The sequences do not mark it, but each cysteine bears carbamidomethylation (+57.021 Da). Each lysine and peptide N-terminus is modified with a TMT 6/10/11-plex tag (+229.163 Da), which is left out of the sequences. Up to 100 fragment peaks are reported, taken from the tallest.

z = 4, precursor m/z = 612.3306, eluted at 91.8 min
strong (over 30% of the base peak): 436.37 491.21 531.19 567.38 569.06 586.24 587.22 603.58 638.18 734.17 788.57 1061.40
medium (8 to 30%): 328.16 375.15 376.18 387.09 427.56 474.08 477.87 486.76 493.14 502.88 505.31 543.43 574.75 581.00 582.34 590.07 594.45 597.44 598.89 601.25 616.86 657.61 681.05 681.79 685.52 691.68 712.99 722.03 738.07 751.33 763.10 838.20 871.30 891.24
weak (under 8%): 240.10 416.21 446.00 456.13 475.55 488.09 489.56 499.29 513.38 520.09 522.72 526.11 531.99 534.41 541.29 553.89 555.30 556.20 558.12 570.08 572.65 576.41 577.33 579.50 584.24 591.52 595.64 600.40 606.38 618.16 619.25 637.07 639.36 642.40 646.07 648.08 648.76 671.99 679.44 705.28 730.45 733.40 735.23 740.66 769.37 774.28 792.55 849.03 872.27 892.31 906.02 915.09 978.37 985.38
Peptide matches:
1) QFLSGELEVELTPQGTLAER, probability 99%
PTMs: only the fixed ones | Calculated mass: 2445.2954 Da | Precursor mass error: -0.9 ppm | Taxon: Mus musculus | Measured neutral mass: 2445.293 Da
What each peak is: y8++ 436.37, b12++ 788.57, b8++ 567.38, b11++ 738.07, y12++ 657.61, y13-H2O++ 712.99, y13++ 722.03, b10++ 681.79, y9++ 486.76, y10++ 543.43, y3 375.15, y8 or y16++ 871.30, b2 505.31, y7 774.28, y17++ 915.09, b3-H2O 600.40, b4 705.28

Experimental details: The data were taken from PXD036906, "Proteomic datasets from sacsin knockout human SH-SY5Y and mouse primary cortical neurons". The sample is from Mus musculus. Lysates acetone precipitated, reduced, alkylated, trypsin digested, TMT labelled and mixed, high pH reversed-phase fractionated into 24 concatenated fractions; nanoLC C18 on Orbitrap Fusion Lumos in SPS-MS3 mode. Proteins were proteolysed with trypsin. The fragments were produced by CID. Fragment m/z values are accurate only to about 0.5.